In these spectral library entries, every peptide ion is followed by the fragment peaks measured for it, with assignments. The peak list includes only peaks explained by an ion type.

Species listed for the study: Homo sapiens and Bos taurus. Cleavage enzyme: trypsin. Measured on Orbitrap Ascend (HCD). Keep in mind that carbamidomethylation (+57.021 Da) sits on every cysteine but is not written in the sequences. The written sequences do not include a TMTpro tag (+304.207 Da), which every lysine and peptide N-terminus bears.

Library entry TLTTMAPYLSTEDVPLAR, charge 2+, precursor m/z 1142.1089
peak_mz=175.117 h=27 id=y1
peak_mz=406.259 h=37 id=b1
peak_mz=439.257 h=12 id=y4-NH3
peak_mz=456.294 h=38 id=y4
peak_mz=519.337 h=21 id=b2
peak_mz=555.355 h=100 id=y5
peak_mz=620.376 h=27 id=b3
peak_mz=670.369 h=11 id=y6
peak_mz=721.427 h=31 id=b4
peak_mz=852.469 h=36 id=b5
peak_mz=923.513 h=67 id=b6
peak_mz=987.502 h=11 id=y9
peak_mz=1133.596 h=32 id=parent-NH3 2+
peak_mz=1431.727 h=26 id=y13
peak_mz=1432.733 h=32 id=y13 M+1
peak_mz=1728.825 h=19 id=b13
peak_mz=1764.844 h=14 id=y16
Match probability: 0.99

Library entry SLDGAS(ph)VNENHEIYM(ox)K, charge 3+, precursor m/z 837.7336
peak_mz=305.212 h=15 id=tag ion
peak_mz=451.316 h=21 id=y1
peak_mz=534.354 h=16 id=y2-CH4SO
peak_mz=598.347 h=7 id=y2
peak_mz=620.352 h=18 id=b3
peak_mz=697.414 h=18 id=y3-CH4SO
peak_mz=705.840 h=13 id=b11-H3PO4 2+
peak_mz=761.415 h=15 id=y3
peak_mz=770.365 h=25 id=b12-H3PO4 2+
peak_mz=805.073 h=44 id=parent-H3PO4 3+
peak_mz=805.409 h=100 id=parent-H3PO4 3+ M+1
peak_mz=810.496 h=13 id=y4-CH4SO
peak_mz=817.429 h=8 id=b6-H3PO4
peak_mz=826.907 h=12 id=b13-H3PO4 2+
peak_mz=874.496 h=11 id=y4
peak_mz=939.537 h=8 id=y5-CH4SO
peak_mz=1003.539 h=8 id=y5
peak_mz=1159.578 h=11 id=b9-H3PO4
peak_mz=1273.626 h=12 id=b10-H3PO4
Match probability: 0.98

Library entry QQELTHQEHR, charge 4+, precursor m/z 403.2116
peak_mz=158.092 h=21 id=y1-NH3
peak_mz=175.118 h=95 id=y1
peak_mz=305.212 h=100 id=tag ion
peak_mz=312.173 h=72 id=y2
peak_mz=353.671 h=56 id=y5 2+
peak_mz=433.269 h=95 id=b1
peak_mz=460.734 h=42 id=y7 2+
peak_mz=516.243 h=31 id=y8-H2O 2+
peak_mz=552.253 h=30 id=y4-NH3
peak_mz=569.278 h=78 id=y4
peak_mz=706.341 h=37 id=y5
Match probability: 0.99

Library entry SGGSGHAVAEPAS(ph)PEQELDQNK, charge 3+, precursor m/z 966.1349
peak_mz=227.101 h=10 id=int(EP)
peak_mz=305.212 h=15 id=tag ion
peak_mz=392.244 h=10 id=b1
peak_mz=394.201 h=74 id=b6 2+
peak_mz=429.719 h=100 id=b7 2+
peak_mz=451.316 h=35 id=y1
peak_mz=479.253 h=52 id=b8 2+
peak_mz=514.772 h=42 id=b9 2+
peak_mz=565.359 h=26 id=y2
peak_mz=579.292 h=58 id=b10 2+
peak_mz=650.337 h=45 id=b5
peak_mz=676.390 h=17 id=y3-NH3
peak_mz=693.416 h=29 id=y3
peak_mz=697.846 h=24 id=b13-H3PO4 2+
peak_mz=702.864 h=12 id=y9 2+
peak_mz=737.372 h=13 id=y10-H3PO4 2+
peak_mz=759.402 h=12 id=a6
peak_mz=787.395 h=33 id=b6
peak_mz=808.441 h=30 id=y4
peak_mz=821.416 h=25 id=y12-H3PO4 2+
peak_mz=858.430 h=36 id=b7
peak_mz=870.402 h=17 id=y12 2+
peak_mz=921.523 h=27 id=y5
peak_mz=933.466 h=34 id=parent-H3PO4 3+
peak_mz=933.798 h=68 id=parent-H3PO4 3+ M+1
peak_mz=957.501 h=31 id=b8
peak_mz=960.455 h=11 id=parent-NH3 3+
peak_mz=1028.536 h=33 id=b9
peak_mz=1050.568 h=16 id=y6
peak_mz=1129.583 h=8 id=a10
peak_mz=1157.577 h=82 id=b10
peak_mz=1161.607 h=8 id=y7-NH3
peak_mz=1178.619 h=13 id=y7
peak_mz=1325.669 h=10 id=b12
peak_mz=1394.691 h=14 id=b13-H3PO4
peak_mz=1404.714 h=25 id=y9
peak_mz=1405.729 h=26 id=y9 M+1
peak_mz=1473.732 h=9 id=y10-H3PO4
peak_mz=1641.834 h=23 id=y12-H3PO4
Match probability: 0.99

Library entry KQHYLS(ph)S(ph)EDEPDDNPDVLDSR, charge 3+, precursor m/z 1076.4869
peak_mz=175.118 h=20 id=y1
peak_mz=262.149 h=100 id=y2
peak_mz=305.212 h=14 id=tag ion
peak_mz=433.288 h=14 id=b2 2+
peak_mz=501.817 h=43 id=b3 2+
peak_mz=583.347 h=42 id=b4 2+
peak_mz=589.322 h=26 id=y5
peak_mz=639.889 h=38 id=b5 2+
peak_mz=674.404 h=10 id=b6-H3PO4 2+
peak_mz=801.402 h=19 id=y7
peak_mz=915.447 h=46 id=y8
peak_mz=1030.468 h=17 id=y9
peak_mz=1242.552 h=35 id=y11
peak_mz=1371.597 h=24 id=y12
Match probability: 0.99

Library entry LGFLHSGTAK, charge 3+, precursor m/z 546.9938
peak_mz=305.212 h=15 id=tag ion
peak_mz=418.305 h=19 id=b1
peak_mz=436.767 h=34 id=b5 2+
peak_mz=451.318 h=46 id=y1
peak_mz=452.762 h=22 id=y6 2+
peak_mz=475.316 h=17 id=b2
peak_mz=480.286 h=22 id=b6 2+
peak_mz=522.352 h=25 id=y2
peak_mz=540.990 h=93 id=parent-H2O 3+
peak_mz=550.312 h=14 id=b8-H2O 2+
peak_mz=622.378 h=59 id=b3
peak_mz=623.394 h=25 id=y3
peak_mz=680.416 h=45 id=y4
peak_mz=735.467 h=100 id=b4
peak_mz=767.444 h=75 id=y5
Match probability: 0.99